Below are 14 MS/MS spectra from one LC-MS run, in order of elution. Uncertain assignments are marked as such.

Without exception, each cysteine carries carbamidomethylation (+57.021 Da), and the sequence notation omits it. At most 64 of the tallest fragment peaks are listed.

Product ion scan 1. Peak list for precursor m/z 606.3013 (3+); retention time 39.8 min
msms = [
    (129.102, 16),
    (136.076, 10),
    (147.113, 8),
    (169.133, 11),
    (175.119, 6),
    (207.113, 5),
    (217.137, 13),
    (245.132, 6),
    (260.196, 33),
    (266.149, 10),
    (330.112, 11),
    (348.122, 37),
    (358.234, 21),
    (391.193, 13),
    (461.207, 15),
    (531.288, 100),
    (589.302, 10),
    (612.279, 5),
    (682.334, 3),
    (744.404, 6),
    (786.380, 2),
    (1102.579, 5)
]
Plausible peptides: {"LMAHCTEKTNVPASTR as its M+1 isotope": "highly likely"}
Modifications: only the fixed ones
Formula: C74H126N24O25S2
Calculated monoisotopic mass: 1814.8767 Da
Cleavages seen: 6 of 15
Stretches of unproven order: L1-M2, A3-H4, C5-T6, E7-T9, N10-V11, P12-T15
Annotation:
  531.288 y5
  217.137 a2
  266.149 y5++
  175.119 y1
  744.404 y7
  245.132 b2
  1102.579 y10
  682.334 y12++
  786.380 y14++

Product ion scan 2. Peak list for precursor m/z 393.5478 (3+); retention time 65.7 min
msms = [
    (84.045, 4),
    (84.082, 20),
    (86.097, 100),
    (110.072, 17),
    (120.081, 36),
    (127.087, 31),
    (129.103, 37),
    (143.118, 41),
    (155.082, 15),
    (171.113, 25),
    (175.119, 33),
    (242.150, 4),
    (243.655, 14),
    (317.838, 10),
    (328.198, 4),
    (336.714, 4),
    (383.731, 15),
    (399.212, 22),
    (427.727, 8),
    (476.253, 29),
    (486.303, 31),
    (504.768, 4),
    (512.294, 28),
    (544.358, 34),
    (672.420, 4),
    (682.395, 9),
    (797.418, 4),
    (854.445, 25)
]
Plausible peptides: {"VAGPGN(+0.98)GISHIR": "almost certain"}
Modifications: deamidation on N6
Formula: C50H83N17O16
Calculated monoisotopic mass: 1177.6204 Da
Mass error: +1.0 ppm
Cleavages seen: 7 of 11
Stretches of unproven order: V1-A2, G7-I8, S9-I11
Annotation:
  86.097 imm(L/I)
  143.118 a2
  175.119 y1
  127.087 internal GP-CO
  476.253 y9++
  512.294 y4
  854.445 y8
  171.113 b2
  399.212 y7++
  110.072 imm(H)
  155.082 internal GP
  317.838 y9+++
  682.395 y6
  427.727 y8++
  504.768 y10++
  797.418 y7

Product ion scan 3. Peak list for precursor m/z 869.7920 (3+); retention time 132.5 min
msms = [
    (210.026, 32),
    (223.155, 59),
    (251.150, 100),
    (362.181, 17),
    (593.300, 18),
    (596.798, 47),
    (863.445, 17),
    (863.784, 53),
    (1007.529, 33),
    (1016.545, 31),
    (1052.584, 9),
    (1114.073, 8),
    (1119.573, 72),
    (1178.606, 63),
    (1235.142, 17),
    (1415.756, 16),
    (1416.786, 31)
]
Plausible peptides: {"HLEVNPHLNHTYVEQHLLGISR as its M+1 isotope": "highly likely"}
Modifications: none
Formula: C116H180N36O33
Calculated monoisotopic mass: 2605.3514 Da
Cleavages seen: 6 of 21
Stretches of unproven order: V4-N5, P6-H10, T11-V13, E14-R22
Annotation:
  251.150 b2
  1178.606 y20++
  223.155 a2
  863.784 prec-NH3+++
  1007.529 y17++
  593.300 b5
  863.445 prec-H2O+++
  1235.142 y21++
  362.181 b3-H2O
  1415.756 y12
  1052.584 y9
  1114.073 y19++

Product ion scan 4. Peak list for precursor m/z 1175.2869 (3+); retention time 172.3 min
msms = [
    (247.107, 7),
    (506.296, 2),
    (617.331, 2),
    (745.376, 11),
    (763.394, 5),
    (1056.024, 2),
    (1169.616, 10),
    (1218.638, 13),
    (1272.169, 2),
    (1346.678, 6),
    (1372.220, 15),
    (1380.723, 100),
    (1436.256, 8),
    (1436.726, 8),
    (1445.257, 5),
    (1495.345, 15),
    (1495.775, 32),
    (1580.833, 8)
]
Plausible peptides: {"YTVGLTQPQVVIINNAGTAHVGEFGGPDKIVEAK as its M+1 isotope": "less likely", "YTVGLTQ(+0.98)PQVVIINNAGTAHVGEFGGPDKIVEAK": "less likely", "YTVGLTQPQ(+0.98)VVIINNAGTAHVGEFGGPDKIVEAK": "less likely"}
Annotation for the first candidate:
  1380.723 y27++
  1372.220 y27-NH3++
  1218.638 y24++
  745.376 b7-H2O
  1169.616 b11-NH3
  1436.256 y28-NH3++
  247.107 b2-H2O
  1346.678 y13
  763.394 b7
  1056.024 y21++
  617.331 b6-H2O

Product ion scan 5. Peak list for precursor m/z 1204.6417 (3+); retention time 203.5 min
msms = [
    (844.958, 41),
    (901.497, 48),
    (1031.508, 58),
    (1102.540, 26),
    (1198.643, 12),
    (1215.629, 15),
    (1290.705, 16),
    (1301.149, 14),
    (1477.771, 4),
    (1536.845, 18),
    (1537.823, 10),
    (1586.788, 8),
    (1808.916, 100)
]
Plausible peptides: {"LGAVVKEISLPNMQHAIPAYYVIAPAEASSNLSR as its M+2 isotope": "about even"}
Annotation:
  1808.916 y17
  1031.508 y10
  901.497 b17++
  844.958 b16++
  1102.540 y11
  1215.629 y12
  1477.771 y14

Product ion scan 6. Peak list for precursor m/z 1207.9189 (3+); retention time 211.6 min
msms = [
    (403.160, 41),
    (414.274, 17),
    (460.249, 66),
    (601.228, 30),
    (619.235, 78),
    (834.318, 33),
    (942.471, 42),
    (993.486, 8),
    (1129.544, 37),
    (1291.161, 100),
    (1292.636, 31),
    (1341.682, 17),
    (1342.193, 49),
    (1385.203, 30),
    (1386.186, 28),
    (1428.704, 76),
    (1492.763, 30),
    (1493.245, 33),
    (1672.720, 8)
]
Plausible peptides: {"QYQDTQSSTPLLCLTPTRYDISCQSVYGPLK as its M+2 isotope": "more likely than not", "Q(+0.98)YQDTQSSTPLLCLTPTRYDISCQSVYGPLK as its M+1 isotope": "less likely"}
Either deamidation, or the instrument picked a heavier isotope.
Annotation for the first candidate:
  1291.161 y22++
  619.235 b5-NH3
  1428.704 y25++
  1342.193 y23++ isotope
  942.471 y16++
  403.160 b3-NH3
  1129.544 y19++
  834.318 b7-NH3
  1385.203 y24++
  1492.763 y26++
  1341.682 y23++
  414.274 y4

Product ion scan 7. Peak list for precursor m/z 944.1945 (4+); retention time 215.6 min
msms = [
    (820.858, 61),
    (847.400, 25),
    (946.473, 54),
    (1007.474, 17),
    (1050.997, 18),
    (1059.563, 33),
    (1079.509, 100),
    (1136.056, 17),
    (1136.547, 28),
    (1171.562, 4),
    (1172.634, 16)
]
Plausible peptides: {"KMSFYMQSLGEEAIGSGQALALNRTDMCFPTYR as its M+1 isotope": "about even", "KMSFYMQSLGEEAIGSAQALALNRSDMCFPTYR as its M+1 isotope": "less likely"}
The evidence is split between these peptides.
Annotation for the first candidate:
  1079.509 y19++
  1050.997 y18++
  1136.056 y20++
  1007.474 y17++
  1171.562 y21++

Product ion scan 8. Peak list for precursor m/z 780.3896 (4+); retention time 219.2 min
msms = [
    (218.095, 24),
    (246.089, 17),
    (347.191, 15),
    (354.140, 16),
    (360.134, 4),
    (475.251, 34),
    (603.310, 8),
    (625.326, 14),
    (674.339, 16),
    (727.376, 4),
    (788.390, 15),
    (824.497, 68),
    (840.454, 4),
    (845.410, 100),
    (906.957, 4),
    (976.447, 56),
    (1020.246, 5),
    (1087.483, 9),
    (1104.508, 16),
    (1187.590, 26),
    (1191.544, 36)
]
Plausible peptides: {"NMGGLGGLMDKLPSIGGVNLSQMGNAQGAAEK as its M+3 isotope": "highly likely"}
Modifications: none
Formula: C129H219N39O44S3
Calculated monoisotopic mass: 3114.5260 Da
Cleavages seen: 12 of 31
Stretches of unproven order: N1-M2, L5-L12, P13-L20, G28-A29, A30-K32
Annotation:
  845.410 y9
  976.447 y10
  1191.544 y12
  475.251 y5
  1187.590 b12
  218.095 a2
  246.089 b2
  674.339 y7
  1104.508 y11
  788.390 y8
  347.191 y3
  1087.483 y11-NH3
  603.310 y6
  360.134 b4

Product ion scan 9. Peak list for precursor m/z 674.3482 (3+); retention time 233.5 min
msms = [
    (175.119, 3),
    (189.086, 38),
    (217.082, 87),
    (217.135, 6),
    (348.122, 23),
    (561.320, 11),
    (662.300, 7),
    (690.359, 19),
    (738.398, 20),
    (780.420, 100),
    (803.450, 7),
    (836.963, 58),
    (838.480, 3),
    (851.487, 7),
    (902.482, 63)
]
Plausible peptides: {"SEMLGERFPGLLECILR as its M+1 isotope": "more likely than not", "SEMLDARFPGLLECILR as its M+1 isotope": "less likely"}
The evidence is split between these peptides.
Annotation for the first candidate:
  780.420 y13++
  217.082 b2
  902.482 y15++
  836.963 y14++
  189.086 a2
  348.122 b3
  690.359 y5
  561.320 y4
  803.450 y6
  175.119 y1

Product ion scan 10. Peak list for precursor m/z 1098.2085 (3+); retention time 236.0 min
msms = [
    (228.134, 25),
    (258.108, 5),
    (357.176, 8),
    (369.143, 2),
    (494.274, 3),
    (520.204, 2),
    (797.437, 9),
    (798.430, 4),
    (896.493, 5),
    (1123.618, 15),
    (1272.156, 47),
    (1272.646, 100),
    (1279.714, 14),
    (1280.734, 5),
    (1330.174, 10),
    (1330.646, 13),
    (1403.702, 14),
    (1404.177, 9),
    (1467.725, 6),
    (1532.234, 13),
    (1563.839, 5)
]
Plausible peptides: {"VQEGAFDPGAETN(+0.98)AMHAANVGVGAVVGFVGYVR as its M+2 isotope": "less likely", "VQEGAFDPGAETNAMHAANVGVGAVVGFVGYVR as its M+3 isotope": "less likely", "VQEGAFDPGAETNAMHAAN(+0.98)VGVGAVVGFVGYVR as its M+2 isotope": "less likely"}
Either deamidation, or the instrument picked a heavier isotope.
Annotation for the first candidate:
  1272.646 y26++
  228.134 b2
  1123.618 y11
  1279.714 y13
  1403.702 y28++
  1532.234 y31++
  1330.174 y27++
  797.437 y7
  357.176 b3
  1467.725 y30++
  896.493 y8
  1563.839 y16
  258.108 internal QE
  494.274 y4

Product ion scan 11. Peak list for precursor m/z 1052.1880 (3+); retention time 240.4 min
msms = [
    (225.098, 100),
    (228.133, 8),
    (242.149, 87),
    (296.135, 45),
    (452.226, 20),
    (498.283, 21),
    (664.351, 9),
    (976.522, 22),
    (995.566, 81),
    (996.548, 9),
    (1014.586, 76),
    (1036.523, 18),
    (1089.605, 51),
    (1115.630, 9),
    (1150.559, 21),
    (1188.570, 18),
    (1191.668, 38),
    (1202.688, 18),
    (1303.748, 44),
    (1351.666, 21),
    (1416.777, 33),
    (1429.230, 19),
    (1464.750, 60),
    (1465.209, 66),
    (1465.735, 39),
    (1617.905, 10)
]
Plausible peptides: {"SHAGVASCMFEALAKESINIQMISTSEIK as its M+2 isotope": "about even"}
Annotation:
  225.098 b2
  1464.750 y27++
  296.135 b3
  452.226 b5
  1429.230 y26++
  1188.570 b22++
  1036.523 y9
  664.351 y6
  228.133 internal AGV

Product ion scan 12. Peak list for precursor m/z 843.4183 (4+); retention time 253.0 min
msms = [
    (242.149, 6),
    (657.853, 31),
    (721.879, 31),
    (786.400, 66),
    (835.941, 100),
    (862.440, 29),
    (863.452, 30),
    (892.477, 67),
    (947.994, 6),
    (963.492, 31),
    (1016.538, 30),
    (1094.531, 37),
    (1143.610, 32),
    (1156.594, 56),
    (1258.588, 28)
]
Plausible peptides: {"LQQADSDWIDDGLQLVEQGQLGDGLKEELR as its M+2 isotope": "more likely than not", "LQQ(+0.98)ADSDWIDDGLQLVEQGQLGDGLKEELR as its M+1 isotope": "less likely"}
Either deamidation, or the instrument picked a heavier isotope.
Annotation for the first candidate:
  835.941 y15++
  892.477 y16++
  786.400 y14++
  1156.594 y21++
  657.853 y12++
  721.879 y13++
  1016.538 y9
  947.994 y17-NH3++
  242.149 b2

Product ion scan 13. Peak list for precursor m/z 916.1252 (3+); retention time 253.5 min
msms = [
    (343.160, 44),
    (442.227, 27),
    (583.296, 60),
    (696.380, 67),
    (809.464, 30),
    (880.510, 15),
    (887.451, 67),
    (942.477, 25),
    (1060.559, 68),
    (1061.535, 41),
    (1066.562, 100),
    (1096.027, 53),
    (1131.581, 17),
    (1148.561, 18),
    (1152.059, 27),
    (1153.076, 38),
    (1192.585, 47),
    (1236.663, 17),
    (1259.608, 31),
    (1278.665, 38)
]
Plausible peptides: {"AGVDVLCFGGTKN(+0.98)GMAVGEAILFFNR as its M+2 isotope": "highly likely"}
Modifications: deamidation on N13
Formula: C122H190N32O36S2
Calculated monoisotopic mass: 2743.3462 Da
Cleavages seen: 7 of 25
Stretches of unproven order: A1-D4, L6-M15, A16-V17, G18-A20, F23-R26
Annotation:
  1066.562 y9
  696.380 y5
  583.296 y4
  1192.585 y22-H2O++
  343.160 b4
  809.464 y6
  442.227 b5
  1152.059 y21++
  1236.663 y11

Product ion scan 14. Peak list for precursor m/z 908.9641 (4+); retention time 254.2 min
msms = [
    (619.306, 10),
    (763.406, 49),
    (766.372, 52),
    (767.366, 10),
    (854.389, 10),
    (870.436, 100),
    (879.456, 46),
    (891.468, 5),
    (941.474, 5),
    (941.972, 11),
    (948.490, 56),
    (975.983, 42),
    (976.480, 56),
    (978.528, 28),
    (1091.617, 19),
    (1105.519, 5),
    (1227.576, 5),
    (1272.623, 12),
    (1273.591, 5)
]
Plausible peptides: {"TIPGEDYKVSLDPAPQVAQCVDGVLVLFDTQQK as its M+2 isotope": "less likely", "TLPGEDYKVSLDPAPQVAQCVDGVLVLFDTQQK as its M+2 isotope": "less likely", "TVPGEDYKVSLDPAPQVAQCIDGVLVLFDTQQK as its M+2 isotope": "less likely"}
Annotation for the first candidate:
  766.372 y6
  879.456 y7
  978.528 y8
  1091.617 y9
  941.972 b18++ isotope
  619.306 y5
  941.474 b18++

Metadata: The origin of the sample is Pseudomonas putida KT2440. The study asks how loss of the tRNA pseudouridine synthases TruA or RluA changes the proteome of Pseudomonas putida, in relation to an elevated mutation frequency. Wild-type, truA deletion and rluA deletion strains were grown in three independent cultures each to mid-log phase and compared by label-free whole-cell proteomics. Experimental condition: strain: PaW85 (KT2440 isogenic); material: whole cells; genotype: wild type; medium: M9 glucose + casamino acids; time: mid-log phase. The proteins underwent trypsin digestion. Mass spectrometer used: LTQ Orbitrap XL.